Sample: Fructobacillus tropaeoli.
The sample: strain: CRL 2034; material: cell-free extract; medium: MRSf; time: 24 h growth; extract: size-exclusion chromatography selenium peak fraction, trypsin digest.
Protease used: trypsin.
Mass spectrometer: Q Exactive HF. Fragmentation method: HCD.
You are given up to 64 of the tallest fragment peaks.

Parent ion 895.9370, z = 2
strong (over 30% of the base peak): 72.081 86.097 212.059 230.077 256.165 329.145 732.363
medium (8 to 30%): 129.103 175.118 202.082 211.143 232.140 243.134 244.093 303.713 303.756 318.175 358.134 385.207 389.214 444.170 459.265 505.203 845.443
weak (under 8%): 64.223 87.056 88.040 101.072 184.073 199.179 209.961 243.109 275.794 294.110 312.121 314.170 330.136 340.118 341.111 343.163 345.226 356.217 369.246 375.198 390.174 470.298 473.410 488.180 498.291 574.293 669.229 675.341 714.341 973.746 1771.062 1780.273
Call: NDVDQNFILGTDNLGR
Assignment confidence: 99%
Formula: C75H119N23O28; Theoretical neutral mass: 1789.8595 Da; Error: -0.0 ppm; Species: Fructobacillus tropaeoli
Ion assignments:
72.081 → immonium V
86.097 → immonium L/I
87.056 → a1
88.040 → immonium D
101.072 → immonium Q
175.118 → y1
202.082 → a2
230.077 → b2
232.140 → y2
243.109 → QN internal
244.093 → DQ internal
312.121 → b3-NH3
329.145 → b3
343.163 → VDQ internal
345.226 → y3
358.134 → DQN internal
390.174 → QNF internal
444.170 → b4
459.265 → y4
505.203 → DQNF internal
574.293 → y5
675.341 → y6
714.341 → y7-H2O
732.363 → y7
845.443 → y8